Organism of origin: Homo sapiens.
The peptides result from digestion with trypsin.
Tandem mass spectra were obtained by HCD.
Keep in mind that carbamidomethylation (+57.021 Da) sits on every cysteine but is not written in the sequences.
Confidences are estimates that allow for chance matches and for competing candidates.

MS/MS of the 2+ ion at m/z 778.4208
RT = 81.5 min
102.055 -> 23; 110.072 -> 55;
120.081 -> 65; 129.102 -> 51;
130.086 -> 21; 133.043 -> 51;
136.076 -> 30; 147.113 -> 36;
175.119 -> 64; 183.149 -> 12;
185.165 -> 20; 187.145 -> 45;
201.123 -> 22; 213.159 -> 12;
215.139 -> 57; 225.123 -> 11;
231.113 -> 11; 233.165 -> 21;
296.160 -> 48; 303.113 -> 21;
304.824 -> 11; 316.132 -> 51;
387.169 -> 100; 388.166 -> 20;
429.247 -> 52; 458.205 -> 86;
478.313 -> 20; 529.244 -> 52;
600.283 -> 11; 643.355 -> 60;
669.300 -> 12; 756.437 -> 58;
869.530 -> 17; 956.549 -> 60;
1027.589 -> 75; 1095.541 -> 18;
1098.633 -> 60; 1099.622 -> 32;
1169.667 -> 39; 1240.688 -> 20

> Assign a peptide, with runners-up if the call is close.
(ac)-LCAAAASILGKPADR, 0.99

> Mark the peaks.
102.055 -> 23 [unknown]; 110.072 -> 55 [unknown];
120.081 -> 65 [unknown]; 129.102 -> 51 [unknown];
130.086 -> 21 [unknown]; 133.043 -> 51 [imm(C(cam))];
136.076 -> 30 [unknown]; 147.113 -> 36 [unknown];
175.119 -> 64 [y1]; 183.149 -> 12 [unknown];
185.165 -> 20 [unknown]; 187.145 -> 45 [unknown];
201.123 -> 22 [internal-SI]; 213.159 -> 12 [unknown];
215.139 -> 57 [unknown]; 225.123 -> 11 [unknown];
231.113 -> 11 [unknown]; 233.165 -> 21 [unknown];
296.160 -> 48 [unknown]; 303.113 -> 21 [internal-CAA];
304.824 -> 11 [unknown]; 316.132 -> 51 [b2];
387.169 -> 100 [b3]; 388.166 -> 20 [unknown];
429.247 -> 52 [unknown]; 458.205 -> 86 [b4];
478.313 -> 20 [unknown]; 529.244 -> 52 [b5];
600.283 -> 11 [b6]; 643.355 -> 60 [y6];
669.300 -> 12 [b7-H2O]; 756.437 -> 58 [y7];
869.530 -> 17 [y8]; 956.549 -> 60 [y9];
1027.589 -> 75 [y10]; 1095.541 -> 18 [unknown];
1098.633 -> 60 [y11]; 1099.622 -> 32 [unknown];
1169.667 -> 39 [y12]; 1240.688 -> 20 [y13]

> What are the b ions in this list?
b2, b3, b4, b5 and b6.